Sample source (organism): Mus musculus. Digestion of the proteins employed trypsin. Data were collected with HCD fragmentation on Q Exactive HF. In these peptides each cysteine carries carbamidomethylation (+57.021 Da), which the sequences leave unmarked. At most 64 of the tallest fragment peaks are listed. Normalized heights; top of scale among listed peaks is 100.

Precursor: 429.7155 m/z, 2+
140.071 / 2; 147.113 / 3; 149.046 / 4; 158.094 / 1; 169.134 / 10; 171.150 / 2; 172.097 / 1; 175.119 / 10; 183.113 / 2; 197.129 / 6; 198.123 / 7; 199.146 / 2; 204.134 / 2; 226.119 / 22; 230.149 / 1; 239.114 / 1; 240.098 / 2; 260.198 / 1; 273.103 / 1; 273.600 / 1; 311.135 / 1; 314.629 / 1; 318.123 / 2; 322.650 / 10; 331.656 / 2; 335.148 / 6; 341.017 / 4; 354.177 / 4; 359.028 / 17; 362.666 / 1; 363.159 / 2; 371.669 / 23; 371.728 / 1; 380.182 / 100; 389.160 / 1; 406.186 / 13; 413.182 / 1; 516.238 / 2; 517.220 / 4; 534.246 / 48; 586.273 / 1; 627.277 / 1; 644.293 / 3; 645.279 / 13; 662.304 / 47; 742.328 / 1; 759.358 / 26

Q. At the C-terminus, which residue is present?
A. Arginine, written R.

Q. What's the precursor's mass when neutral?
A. 857.416 Da, found by subtracting 1.00728 from the m/z and multiplying the difference by 2.

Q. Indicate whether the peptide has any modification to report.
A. No, none to report.

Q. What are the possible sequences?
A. VPQQACR
Posterior probability: 99%
Could also be: -

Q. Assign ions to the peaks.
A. {"158.094": "y1-17", "169.134": "a2", "175.119": "y1", "197.129": "b2", "198.123": "internal-PQ-28", "226.119": "internal-PQ", "318.123": "y2-17", "331.656": "y5^2+", "335.148": "y2", "354.177": "internal-PQQ", "371.669": "y6-17^2+", "380.182": "y6^2+", "389.160": "y3-17", "406.186": "y3", "516.238": "y4-18", "517.220": "y4-17", "534.246": "y4", "645.279": "y5-17", "662.304": "y5", "742.328": "y6-17", "759.358": "y6"}

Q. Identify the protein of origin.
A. Complement C4-A (C4a, A0AAQ4VMX2), residues 721 to 727 (other genes whose proteins hold it: 4).

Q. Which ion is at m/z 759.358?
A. Ion: y6. m/z: 759.358. Corresponds to the last 6 residues (PQQACR), charge 1+.

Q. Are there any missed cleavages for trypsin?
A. Zero.